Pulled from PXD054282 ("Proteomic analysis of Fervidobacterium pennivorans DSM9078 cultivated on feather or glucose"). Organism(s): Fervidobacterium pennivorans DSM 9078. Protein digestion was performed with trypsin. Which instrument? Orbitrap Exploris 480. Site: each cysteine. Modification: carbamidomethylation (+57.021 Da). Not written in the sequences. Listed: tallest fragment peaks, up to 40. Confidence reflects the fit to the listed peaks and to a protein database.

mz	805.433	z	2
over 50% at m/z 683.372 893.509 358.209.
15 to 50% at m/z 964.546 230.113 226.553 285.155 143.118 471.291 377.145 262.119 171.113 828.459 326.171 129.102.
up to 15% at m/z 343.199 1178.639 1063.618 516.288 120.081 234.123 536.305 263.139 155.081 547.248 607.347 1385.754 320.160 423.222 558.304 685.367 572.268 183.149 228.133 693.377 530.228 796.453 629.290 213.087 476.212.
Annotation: imm F (120.081), y1-H2O (129.102), a2 (143.118), PG internal (155.081), b2 (171.113), PD internal (213.087), IN internal (228.133), NF-CO internal (234.123), NF internal (262.119), b3 (285.155), IPD internal (326.171), y4 (358.209), NFD internal (377.145), PIPD internal (423.222), y5 (471.291), NFDV internal (476.212), b5-NH3 (530.228), PIPDL internal (536.305), b5 (547.248), b6-NH3 (629.290), y7 (683.372), y8 (796.453), y9 (893.509), y10 (964.546), y11 (1063.618), y12 (1178.639)
Proposed peptides:
#1 GINFDVAPIPDLPGGK (0.99)
Molecular formula: C74H116N18O22 | Calculated monoisotopic mass: 1608.8512 Da | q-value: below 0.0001 | Source protein: Maltose-binding periplasmic protein (Ferpe_0984, H9UC51) | Taxon: Fervidobacterium pennivorans | Neutral mass: 1608.851 Da | Cleavage: one end was not made by the enzyme | Order not fixed by the main ion series: G1-I2, P10-D11, P13-K16